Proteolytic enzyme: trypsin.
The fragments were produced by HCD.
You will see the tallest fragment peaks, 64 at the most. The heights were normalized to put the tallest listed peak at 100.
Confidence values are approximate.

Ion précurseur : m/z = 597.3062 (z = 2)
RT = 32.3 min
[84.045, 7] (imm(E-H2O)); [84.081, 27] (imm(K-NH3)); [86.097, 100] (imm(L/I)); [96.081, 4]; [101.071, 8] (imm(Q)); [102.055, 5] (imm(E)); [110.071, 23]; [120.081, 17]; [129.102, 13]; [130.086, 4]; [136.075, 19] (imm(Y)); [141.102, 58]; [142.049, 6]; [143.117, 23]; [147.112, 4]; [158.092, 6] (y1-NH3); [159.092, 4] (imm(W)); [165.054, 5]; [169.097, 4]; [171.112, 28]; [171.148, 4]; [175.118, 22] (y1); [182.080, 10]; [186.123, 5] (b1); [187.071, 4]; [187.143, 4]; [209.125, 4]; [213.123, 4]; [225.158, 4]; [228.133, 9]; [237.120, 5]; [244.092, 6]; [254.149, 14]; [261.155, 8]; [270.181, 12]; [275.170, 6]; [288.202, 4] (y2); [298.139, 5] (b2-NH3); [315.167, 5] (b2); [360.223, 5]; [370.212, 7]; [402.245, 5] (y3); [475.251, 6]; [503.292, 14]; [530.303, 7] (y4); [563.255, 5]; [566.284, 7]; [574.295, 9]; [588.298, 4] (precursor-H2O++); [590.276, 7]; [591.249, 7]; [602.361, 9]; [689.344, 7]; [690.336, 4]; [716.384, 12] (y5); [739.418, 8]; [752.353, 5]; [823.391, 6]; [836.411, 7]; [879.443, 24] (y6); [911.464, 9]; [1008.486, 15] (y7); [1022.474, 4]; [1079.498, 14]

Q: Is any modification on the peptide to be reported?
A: Yep: carbamidomethylation on the N-terminus.

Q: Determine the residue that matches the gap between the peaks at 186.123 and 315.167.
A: Observed 129.044, residue mass 129.043, matched to glutamate (E).

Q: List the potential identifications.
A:
  (cam)-KEYWQNLR 0.85

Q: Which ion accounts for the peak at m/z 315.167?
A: m/z 315.167, ion b2, the first 2 residues (KE), charge 1+.

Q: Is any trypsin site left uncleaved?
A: The enzyme failed to cut after K1, giving a count of 1.